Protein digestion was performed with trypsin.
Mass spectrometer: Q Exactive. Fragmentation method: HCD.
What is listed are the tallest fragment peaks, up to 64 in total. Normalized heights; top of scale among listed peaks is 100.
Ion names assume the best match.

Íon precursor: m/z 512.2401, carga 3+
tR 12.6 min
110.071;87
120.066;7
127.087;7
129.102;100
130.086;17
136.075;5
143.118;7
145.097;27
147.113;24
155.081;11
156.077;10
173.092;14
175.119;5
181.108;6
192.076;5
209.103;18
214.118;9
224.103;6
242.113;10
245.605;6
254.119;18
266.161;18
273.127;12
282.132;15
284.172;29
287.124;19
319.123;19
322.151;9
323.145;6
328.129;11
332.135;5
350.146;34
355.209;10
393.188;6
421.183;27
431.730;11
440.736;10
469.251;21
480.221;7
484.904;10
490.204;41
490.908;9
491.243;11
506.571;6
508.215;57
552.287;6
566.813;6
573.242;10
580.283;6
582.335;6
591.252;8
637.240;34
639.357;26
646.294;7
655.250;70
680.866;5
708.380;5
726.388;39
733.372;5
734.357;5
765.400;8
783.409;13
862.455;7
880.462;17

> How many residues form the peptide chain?
Its length is 15 residues.

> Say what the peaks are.
Imm-H at 110.071 | int PG-CO at 127.087 | y1-H2O+ at 129.102 | y1-NH3+ at 130.086 | y1+ at 147.113 | int PG at 155.081 | int HA-CO at 181.108 | int HA at 209.103 | int PGS-H2O at 224.103 | int PGS at 242.113 | b5-H2O++ at 245.605 | y2-H2O+ at 266.161 | y2+ at 284.172 | b6-H2O++ at 319.123 | a3+ at 322.151 | int NAH at 323.145 | b6++ at 328.129 | b3-H2O+ at 332.135 | b3+ at 350.146 | y3+ at 355.209 | a4+ at 393.188 | b4+ at 421.183 | y9-H2O++ at 431.730 | y9++ at 440.736 | y4+ at 469.251 | a5+ at 480.221 | b5-H2O+ at 490.204 | prec-CH4SO+++ at 490.908 | prec-CH4SO+++ isotope at 491.243 | b5+ at 508.215 | y5+ at 582.335 | b6-CH4SO+ at 591.252 | b6-H2O+ at 637.240 | y6+ at 639.357 | b6+ at 655.250 | y7-H2O+ at 708.380 | y7+ at 726.388 | y8-H2O+ at 765.400 | y8+ at 783.409 | y9-H2O+ at 862.455 | y9+ at 880.462

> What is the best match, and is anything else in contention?
  [Gln->pyro-Glu]-QTHASM[Oxidation]PGSGINAHK [99%]

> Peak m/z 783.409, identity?
Ion: y8+. m/z: 783.409. Corresponds to the last 8 residues (GSGINAHK), charge 1+.

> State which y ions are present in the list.
y1, y2, y3, y4, y5, y6, y7, y8 and y9.

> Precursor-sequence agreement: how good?
A theoretical m/z of 512.2404 puts the error at -0.6 ppm.

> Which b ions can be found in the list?
b3, b4, b5 and b6.